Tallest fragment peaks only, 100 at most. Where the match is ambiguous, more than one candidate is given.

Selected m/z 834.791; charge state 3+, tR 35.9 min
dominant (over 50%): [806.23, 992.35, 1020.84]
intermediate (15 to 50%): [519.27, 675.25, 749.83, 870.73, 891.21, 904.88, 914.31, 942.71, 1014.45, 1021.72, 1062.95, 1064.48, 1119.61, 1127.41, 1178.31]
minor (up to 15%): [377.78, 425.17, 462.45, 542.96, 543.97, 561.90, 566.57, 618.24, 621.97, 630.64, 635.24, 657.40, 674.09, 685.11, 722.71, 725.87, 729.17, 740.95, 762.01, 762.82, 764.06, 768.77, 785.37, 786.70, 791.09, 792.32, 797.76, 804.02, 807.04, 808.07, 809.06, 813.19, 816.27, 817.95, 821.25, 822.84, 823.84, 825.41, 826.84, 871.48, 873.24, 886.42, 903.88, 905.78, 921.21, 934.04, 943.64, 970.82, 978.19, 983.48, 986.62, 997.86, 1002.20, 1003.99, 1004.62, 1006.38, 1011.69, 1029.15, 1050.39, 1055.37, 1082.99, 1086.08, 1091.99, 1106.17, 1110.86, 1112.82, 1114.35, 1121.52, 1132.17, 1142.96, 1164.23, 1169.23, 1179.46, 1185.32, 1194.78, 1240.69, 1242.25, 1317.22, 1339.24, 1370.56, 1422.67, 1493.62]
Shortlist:
1) TYIIAPKGIEVGQQIESGVGSDIK: firm
Modified residues: none
Molecular formula: C111H184N28O37
Intensity explained: 53%
Cleavages seen: 14 of 23
Organism: Trichococcus patagoniensis
Order not fixed by the main ion series: T1-Y2, P6-Q13, D22-I23
Labelled peaks: 992.35 b19++ | 806.23 b15++ | 1020.84 b20++ | 1178.31 b23++ | 749.83 b14++ | 914.31 b17++ | 891.21 y9 | 870.73 b16++ | 1062.95 y21++ | 1119.61 y22++ | 1064.48 b21++ | 519.27 y5 | 942.71 b18++ | 675.25 y7 | 970.82 y19++ | 873.24 y9-H2O | 740.95 b14-H2O++ or y22-H2O+++ | 1004.62 y10 | 621.97 b12++ or y12-H2O++ | 618.24 y6 | 1370.56 b13 | 1055.37 b21-H2O++ | 983.48 b19-H2O++ | 1006.38 y20++

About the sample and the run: The origin of the sample is Trichococcus patagoniensis. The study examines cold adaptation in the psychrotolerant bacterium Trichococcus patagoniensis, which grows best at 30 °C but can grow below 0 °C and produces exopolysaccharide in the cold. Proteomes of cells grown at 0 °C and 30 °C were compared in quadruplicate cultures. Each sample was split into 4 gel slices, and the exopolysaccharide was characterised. Experimental condition: strain: DSM 18806T; material: cells; treatment: growth at 0 °C; extract: French press lysate, in-gel tryptic digest; fraction: gel slice c. Proteins were proteolysed with trypsin. Instrument = LTQ Orbitrap; fragmentation = CID. Fragment m/z values are accurate only to about 0.5.